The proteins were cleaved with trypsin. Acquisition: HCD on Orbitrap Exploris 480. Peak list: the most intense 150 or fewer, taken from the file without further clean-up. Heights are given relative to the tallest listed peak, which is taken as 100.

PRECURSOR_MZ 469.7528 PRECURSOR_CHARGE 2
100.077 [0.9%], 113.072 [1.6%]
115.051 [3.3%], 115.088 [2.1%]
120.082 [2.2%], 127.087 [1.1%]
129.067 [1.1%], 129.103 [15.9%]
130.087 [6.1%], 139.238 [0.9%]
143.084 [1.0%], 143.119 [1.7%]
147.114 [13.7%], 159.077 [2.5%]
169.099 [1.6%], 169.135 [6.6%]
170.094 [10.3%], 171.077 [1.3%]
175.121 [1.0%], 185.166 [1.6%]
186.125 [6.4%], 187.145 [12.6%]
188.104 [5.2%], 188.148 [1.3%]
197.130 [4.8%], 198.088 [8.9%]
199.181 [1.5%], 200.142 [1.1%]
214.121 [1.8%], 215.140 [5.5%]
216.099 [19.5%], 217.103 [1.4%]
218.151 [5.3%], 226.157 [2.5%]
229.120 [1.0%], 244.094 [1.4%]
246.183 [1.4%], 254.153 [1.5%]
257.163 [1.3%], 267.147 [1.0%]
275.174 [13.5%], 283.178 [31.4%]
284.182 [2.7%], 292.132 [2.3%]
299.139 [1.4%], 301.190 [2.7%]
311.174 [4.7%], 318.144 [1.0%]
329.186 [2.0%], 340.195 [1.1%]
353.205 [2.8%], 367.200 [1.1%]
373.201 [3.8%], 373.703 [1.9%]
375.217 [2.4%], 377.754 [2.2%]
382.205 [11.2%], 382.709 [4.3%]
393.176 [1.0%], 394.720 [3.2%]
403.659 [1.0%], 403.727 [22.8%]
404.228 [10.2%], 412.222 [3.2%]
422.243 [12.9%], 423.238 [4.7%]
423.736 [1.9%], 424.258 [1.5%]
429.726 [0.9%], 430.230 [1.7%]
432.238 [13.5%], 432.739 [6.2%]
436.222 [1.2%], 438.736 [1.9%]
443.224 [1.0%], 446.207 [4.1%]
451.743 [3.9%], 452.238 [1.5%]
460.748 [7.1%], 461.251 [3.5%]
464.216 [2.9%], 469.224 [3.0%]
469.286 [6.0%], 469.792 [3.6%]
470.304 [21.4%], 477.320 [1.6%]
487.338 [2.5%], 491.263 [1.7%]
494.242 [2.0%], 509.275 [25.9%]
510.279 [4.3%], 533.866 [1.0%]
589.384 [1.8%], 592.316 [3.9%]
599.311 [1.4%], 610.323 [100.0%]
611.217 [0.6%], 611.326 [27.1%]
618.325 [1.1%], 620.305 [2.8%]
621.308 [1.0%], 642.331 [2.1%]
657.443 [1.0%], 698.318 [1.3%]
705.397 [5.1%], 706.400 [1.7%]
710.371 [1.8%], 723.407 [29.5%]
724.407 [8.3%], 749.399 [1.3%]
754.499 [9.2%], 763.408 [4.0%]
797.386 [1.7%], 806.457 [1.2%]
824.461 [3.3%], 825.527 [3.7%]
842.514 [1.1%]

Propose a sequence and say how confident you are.
GGTLTSFGAK (prob. 99%)

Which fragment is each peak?
115.051 b2, 120.082 imm F, 129.067 int. GA, 129.103 y1-H2O, 130.087 y1-NH3, 147.114 y1, 159.077 int. GT, 187.145 int. TL-CO, 188.104 a3, 188.148 int. TL-CO iso1, 197.130 int. TL-H2O, 198.088 b3-H2O, 200.142 y2-H2O, 215.140 int. TL, 216.099 b3, 217.103 b3 iso1, 218.151 y2, 257.163 y3-H2O, 275.174 y3, 292.132 int. SFG, 301.190 a4, 311.174 b4-H2O, 329.186 b4, 353.205 y7-H2O^2, 393.176 int. TSFG, 403.727 y8-H2O^2, 404.228 y8-H2O^2 iso1, 412.222 b5-H2O, 422.243 y4, 430.230 b5, 432.238 y9-H2O^2, 432.739 y9-H2O^2 iso1, 460.748 precursor-H2O^2, 461.251 precursor-H2O^2 iso1, 491.263 y5-H2O, 509.275 y5, 510.279 y5 iso1, 592.316 y6-H2O, 610.323 y6, 611.326 y6 iso1, 705.397 y7-H2O, 706.400 y7-H2O iso1, 723.407 y7, 724.407 y7 iso1, 824.461 y8

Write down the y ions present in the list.
y1, y2, y3, y4, y5, y6, y7 and y8.